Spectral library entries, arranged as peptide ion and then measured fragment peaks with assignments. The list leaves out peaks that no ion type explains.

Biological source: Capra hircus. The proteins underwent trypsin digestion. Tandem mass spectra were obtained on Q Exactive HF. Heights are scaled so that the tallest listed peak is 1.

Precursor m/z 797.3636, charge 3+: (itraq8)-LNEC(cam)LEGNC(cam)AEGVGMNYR
102.055|0.33 "imm E"
133.043|0.56 "imm C(cam)"
172.072|0.16 "int. GN"
175.119|0.32 "y1"
303.113|0.11 "int. GMN"
305.209|0.18 "cleaved tag"
321.158|0.11 "y2-NH3"
338.183|0.15 "y2"
418.292|0.70 "b1"
435.207|0.11 "y3-NH3"
452.229|0.15 "y3"
532.337|0.52 "b2"
640.285|1.00 "y5"
661.377|0.60 "b3"
739.357|0.17 "y6"
793.418|0.16 "a4"
821.411|0.70 "b4"
906.497|0.15 "a5"
907.418|0.21 "y8-H2O"
925.418|0.57 "y8"
934.488|0.35 "b5"
996.459|0.36 "y9"
1063.533|0.29 "b6"
1120.561|0.12 "b7"
1156.477|0.13 "y10"
1234.582|0.15 "b8"
1327.563|0.13 "y12"
Probability correct: 99%

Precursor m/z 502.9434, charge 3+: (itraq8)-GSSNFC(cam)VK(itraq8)
133.043|0.21 "imm C(cam)"
305.208|0.16 "cleaved tag"
362.230|0.16 "b1"
451.313|1.00 "y1"
518.283|0.09 "b3-H2O"
536.293|0.10 "b3"
550.381|0.39 "y2"
650.336|0.43 "b4"
Probability correct: 99%

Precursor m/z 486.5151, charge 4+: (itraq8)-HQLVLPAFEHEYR
101.071|0.32 "imm Q"
102.055|0.10 "imm E"
110.071|1.00 "imm H"
141.104|0.20 "int. PA-CO"
169.097|0.22 "int. PA"
175.119|0.16 "y1"
185.165|0.21 "int. LV-CO"
213.161|0.10 "int. LV"
214.156|0.08 "int. QL-CO"
221.638|0.15 "b1^2"
242.151|0.07 "int. QL"
267.109|0.12 "int. EH"
285.667|0.62 "b2^2"
302.646|0.10 "y4^2"
338.183|0.27 "y2"
342.210|0.36 "b3^2"
358.164|0.07 "y5-H2O^2"
391.744|0.22 "b4^2"
414.270|0.12 "a1"
442.268|0.35 "b1"
448.284|0.07 "b5^2"
467.226|0.13 "y3"
476.221|0.07 "y7^2"
524.745|0.12 "y8^2"
570.333|0.10 "b2"
604.284|0.23 "y4"
733.332|0.14 "y5"
880.392|0.19 "y6"
951.431|0.17 "y7"
1048.484|0.25 "y8"
Probability correct: 99%